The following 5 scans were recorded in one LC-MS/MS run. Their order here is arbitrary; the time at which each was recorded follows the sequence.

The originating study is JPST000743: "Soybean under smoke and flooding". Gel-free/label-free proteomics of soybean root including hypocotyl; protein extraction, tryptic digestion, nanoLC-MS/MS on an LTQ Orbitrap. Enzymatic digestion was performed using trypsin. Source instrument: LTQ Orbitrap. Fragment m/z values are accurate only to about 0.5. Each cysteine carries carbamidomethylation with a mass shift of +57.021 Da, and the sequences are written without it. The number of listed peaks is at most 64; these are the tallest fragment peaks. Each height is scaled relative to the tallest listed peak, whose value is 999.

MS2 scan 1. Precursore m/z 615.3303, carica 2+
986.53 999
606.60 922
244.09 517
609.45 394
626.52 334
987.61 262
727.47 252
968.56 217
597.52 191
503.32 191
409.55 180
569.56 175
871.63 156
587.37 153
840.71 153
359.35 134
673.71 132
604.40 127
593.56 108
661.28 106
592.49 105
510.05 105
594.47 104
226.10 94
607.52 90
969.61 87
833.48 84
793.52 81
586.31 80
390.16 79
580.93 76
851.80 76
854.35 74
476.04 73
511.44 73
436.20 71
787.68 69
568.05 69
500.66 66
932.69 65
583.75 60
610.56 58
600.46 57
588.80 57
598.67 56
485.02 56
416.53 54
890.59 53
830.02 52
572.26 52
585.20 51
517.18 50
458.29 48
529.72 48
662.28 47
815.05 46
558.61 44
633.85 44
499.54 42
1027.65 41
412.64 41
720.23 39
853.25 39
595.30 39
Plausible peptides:
1) FNQLTGPIDPK (prob. 99%)
Identified fragments:
226.10: y2-H2O
244.09: y2
359.35: y3
390.16: b3
503.32: b4
569.56: y5
586.31: b5-H2O
587.37: b5-NH3
604.40: b5
606.60: prec-H2O²⁺
609.45: y6-NH3
610.56: y6-NH3 isotope
626.52: y6
661.28: b6
662.28: b6 isotope
727.47: y7
840.71: y8
871.63: b8
968.56: y9 or b9-H2O
986.53: b9
987.61: b9 isotope
Retention time: 30.6 min

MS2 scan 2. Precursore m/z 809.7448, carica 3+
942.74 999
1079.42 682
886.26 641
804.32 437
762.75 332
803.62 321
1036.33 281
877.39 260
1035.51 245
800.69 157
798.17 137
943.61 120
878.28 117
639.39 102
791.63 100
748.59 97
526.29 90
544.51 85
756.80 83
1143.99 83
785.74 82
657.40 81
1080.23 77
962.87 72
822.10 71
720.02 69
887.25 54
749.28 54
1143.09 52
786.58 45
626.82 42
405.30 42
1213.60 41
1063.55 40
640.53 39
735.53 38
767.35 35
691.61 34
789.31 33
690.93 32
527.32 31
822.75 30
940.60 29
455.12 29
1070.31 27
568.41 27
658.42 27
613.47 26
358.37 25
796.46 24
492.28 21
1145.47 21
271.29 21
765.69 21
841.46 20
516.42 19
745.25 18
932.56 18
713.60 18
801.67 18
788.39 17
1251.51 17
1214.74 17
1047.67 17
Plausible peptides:
1) AAGASWIQFDEPTLVLDLESHK (prob. 99%)
Identified fragments:
271.29: b4
358.37: b5
526.29: b6-H2O
527.32: b6-H2O isotope
544.51: b6
613.47: y5
626.82: y11²⁺
639.39: b7-H2O
640.53: b7-H2O isotope
657.40: b7
658.42: b7 isotope
735.53: b14-H2O²⁺
748.59: y13²⁺
756.80: y20-H2O³⁺
762.75: y20³⁺
822.10: y14²⁺
877.39: y15-H2O²⁺
886.26: y15²⁺
932.56: b9
940.60: y8
942.74: y16²⁺
1047.67: b10
1079.42: y18²⁺
Retention time: 61.0 min

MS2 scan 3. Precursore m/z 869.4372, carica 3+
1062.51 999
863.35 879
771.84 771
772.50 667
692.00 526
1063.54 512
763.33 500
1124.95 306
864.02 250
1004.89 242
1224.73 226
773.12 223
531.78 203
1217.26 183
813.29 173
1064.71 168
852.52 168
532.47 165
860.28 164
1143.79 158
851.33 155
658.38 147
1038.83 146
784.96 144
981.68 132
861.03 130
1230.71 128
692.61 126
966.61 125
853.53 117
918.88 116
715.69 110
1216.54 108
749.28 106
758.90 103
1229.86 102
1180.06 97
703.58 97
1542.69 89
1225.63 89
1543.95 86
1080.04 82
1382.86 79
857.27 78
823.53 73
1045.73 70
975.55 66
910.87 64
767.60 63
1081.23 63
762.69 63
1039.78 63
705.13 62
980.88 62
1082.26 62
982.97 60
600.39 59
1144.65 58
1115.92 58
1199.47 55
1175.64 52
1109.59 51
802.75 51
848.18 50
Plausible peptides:
1) VTFHNPGVQEDPSCGPLLDAIAIR (prob. 99%)
Identified fragments:
658.38: y6
692.00: y13²⁺
705.13: b13²⁺
771.84: y7
784.96: b14²⁺
852.52: b8
853.53: b8 isotope
918.88: b17²⁺ or y17-H2O²⁺
981.68: y9
1004.89: y19²⁺
1038.83: y10
1039.78: y10 isotope
1109.59: b10
1124.95: b21²⁺
1216.54: b23²⁺
1224.73: b11
1225.63: b11 isotope
1382.86: y13
Retention time: 52.1 min

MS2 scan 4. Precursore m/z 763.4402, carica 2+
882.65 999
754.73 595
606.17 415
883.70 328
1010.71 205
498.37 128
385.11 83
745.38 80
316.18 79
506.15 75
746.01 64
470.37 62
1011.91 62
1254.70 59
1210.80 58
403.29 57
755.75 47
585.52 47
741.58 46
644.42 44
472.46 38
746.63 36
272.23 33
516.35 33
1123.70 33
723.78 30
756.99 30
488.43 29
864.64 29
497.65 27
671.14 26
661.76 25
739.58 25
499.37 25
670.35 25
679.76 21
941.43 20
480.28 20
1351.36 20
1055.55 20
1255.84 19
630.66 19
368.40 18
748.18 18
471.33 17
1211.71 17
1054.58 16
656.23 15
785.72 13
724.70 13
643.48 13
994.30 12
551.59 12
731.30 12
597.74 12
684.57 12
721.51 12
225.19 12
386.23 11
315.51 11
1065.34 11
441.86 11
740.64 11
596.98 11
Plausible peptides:
1) WESIKPTVITVPR (prob. 99%)
Identified fragments:
272.23: y2
316.18: b2
385.11: b3-H2O
386.23: b3-H2O isotope
403.29: b3
472.46: y4
488.43: a4
498.37: b4-H2O
499.37: b4-H2O isotope
516.35: b4
585.52: y5
606.17: y11²⁺
644.42: b5
741.58: b6
754.73: prec-H2O²⁺
864.64: y8-H2O
882.65: y8
883.70: y8 isotope
1010.71: y9
1123.70: y10
1210.80: y11
1211.71: y11 isotope
1254.70: b11
1255.84: b11 isotope
Retention time: 38.9 min

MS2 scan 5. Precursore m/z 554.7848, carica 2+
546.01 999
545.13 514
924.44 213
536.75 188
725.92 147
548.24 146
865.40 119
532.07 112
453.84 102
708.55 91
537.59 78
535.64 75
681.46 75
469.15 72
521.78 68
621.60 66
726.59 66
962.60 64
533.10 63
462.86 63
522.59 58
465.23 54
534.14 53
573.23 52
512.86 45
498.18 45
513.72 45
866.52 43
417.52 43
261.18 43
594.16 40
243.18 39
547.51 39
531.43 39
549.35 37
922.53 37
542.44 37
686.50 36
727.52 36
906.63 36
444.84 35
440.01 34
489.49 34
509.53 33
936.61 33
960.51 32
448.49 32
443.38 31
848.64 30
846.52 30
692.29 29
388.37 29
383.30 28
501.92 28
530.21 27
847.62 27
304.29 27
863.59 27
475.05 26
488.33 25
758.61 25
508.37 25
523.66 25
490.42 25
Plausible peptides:
1) LASESGFLER (prob. 98%)
Identified fragments:
304.29: y2
383.30: b4-H2O
453.84: y8-H2O²⁺
488.33: b5
546.01: prec-H2O²⁺
692.29: b7
708.55: y6
924.44: y8
Retention time: 26.9 min